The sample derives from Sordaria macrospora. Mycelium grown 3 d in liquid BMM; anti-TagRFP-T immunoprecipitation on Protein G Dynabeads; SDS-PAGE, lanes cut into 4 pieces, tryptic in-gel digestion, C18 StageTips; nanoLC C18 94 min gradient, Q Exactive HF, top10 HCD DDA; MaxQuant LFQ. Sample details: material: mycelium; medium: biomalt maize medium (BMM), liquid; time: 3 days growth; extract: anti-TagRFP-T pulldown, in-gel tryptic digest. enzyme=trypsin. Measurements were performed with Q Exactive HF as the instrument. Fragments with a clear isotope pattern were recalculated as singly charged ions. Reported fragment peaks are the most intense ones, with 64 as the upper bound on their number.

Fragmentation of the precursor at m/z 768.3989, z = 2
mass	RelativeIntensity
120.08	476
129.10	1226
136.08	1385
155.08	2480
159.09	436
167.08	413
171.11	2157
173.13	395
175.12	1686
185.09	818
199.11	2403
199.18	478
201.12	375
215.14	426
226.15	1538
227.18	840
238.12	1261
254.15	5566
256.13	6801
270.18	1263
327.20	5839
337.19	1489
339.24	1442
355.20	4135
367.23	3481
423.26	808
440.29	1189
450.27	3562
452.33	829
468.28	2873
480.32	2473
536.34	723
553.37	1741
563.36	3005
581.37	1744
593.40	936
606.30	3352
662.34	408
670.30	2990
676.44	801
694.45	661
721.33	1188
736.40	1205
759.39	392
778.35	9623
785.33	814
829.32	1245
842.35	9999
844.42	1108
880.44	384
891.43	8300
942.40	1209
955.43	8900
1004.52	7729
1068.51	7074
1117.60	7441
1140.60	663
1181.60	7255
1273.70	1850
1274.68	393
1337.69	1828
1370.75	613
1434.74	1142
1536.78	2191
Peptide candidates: {"TPGVLLLGDAYNM(ox)R": "99%"}
PTMs: oxidation on M13; Molecular formula: C67H110N18O21S; Theoretical neutral mass: 1534.7814 Da; Precursor mass error: +1.2 ppm; Share of listed intensity explained: 89%; Backbone bonds with an ion: 10 of 13; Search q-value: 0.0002; Source protein: Squalene monooxygenase (SMACR_00934, A0A8S8ZTE7); Location: 348-361; Species: Sordaria macrospora; Measured neutral mass: 1534.783 Da
Interpreted peaks: 842.35 -> y7, 778.35 -> y7-CH4SO, 955.43 -> y8, 891.43 -> y8-CH4SO, 1004.52 -> y9-CH4SO, 1117.60 -> y10-CH4SO, 1181.60 -> y10, 1068.51 -> y9, 256.13 -> b3, 327.20 -> a4, 254.15 -> int. PGV, 355.20 -> b4, 450.27 -> b5-H2O, 367.23 -> int. PGVL, 606.30 -> y5-CH4SO, 563.36 -> b6-H2O, 670.30 -> y5, 468.28 -> b5, 155.08 -> int. PG, 480.32 -> int. PGVLL, 199.11 -> b2, 171.11 -> a2, 1273.70 -> y12-CH4SO, 1337.69 -> y12, 581.37 -> b6, 553.37 -> a6, 175.12 -> y1, 337.19 -> b4-H2O, 136.08 -> imm(Y), 270.18 -> int. GVL, 238.12 -> b3-H2O, 736.40 -> precursor-CH4SO^2+, 440.29 -> a5, 721.33 -> y6-CH4SO, 1434.74 -> y13, 593.40 -> int. PGVLLL, 227.18 -> int. LL, 785.33 -> y6, 676.44 -> b7-H2O, 694.45 -> b7, 1370.75 -> y13-CH4SO, 199.18 -> int. LL-CO, 759.39 -> precursor-H2O^2+